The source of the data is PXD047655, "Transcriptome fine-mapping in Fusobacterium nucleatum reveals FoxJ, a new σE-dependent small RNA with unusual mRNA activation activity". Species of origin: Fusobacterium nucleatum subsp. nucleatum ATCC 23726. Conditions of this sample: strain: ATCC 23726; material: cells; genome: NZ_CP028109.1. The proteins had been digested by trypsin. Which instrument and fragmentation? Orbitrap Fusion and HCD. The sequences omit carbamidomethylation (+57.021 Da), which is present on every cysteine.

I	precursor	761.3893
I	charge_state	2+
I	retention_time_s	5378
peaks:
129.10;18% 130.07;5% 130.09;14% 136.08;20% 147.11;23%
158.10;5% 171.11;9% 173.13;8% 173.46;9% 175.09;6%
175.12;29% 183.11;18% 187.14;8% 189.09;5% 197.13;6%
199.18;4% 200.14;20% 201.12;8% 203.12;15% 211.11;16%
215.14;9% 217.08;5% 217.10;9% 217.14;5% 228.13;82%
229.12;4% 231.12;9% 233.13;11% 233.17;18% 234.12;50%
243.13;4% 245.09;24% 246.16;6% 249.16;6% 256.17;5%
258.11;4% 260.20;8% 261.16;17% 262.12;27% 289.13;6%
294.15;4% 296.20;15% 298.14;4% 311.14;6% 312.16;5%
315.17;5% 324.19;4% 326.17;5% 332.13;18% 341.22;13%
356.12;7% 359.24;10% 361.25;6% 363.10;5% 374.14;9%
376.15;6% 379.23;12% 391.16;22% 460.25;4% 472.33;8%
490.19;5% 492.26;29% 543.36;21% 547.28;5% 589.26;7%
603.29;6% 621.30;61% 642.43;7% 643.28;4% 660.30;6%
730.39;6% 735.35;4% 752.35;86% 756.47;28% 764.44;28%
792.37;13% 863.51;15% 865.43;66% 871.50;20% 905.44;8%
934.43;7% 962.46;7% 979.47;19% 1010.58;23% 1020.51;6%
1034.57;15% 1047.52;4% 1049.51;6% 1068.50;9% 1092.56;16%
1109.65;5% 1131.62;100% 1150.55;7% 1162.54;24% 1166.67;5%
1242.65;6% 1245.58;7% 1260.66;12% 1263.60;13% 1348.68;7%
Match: NFEPYDNVAIIAR, probability 99%
Mods: none
Precursor error: +1.1 ppm
Share of listed intensity explained: 30%
Protein: DNA 3'-5' helicase (HMPREF0397_0882, D5RCE7)
Measured neutral mass: 1520.764 Da
Peak identities: 175.12 y1 | 246.16 y2 | 359.24 y3 | 472.33 y4 | 543.36 y5 | 642.43 y6 | 756.47 y7 | 871.50 y8 | 1034.57 y9 | 1131.62 y10 | 1260.66 y11 | 262.12 b2 | 391.16 b3 | 1242.65 y11-H2O | 245.09 b2-NH3 | 374.14 b3-NH3 | 234.12 a2 | 376.15 int(PYD) | 490.19 int(PYDN) | 589.26 int(PYDNV) | 660.30 int(PYDNVA) | 136.08 imm Y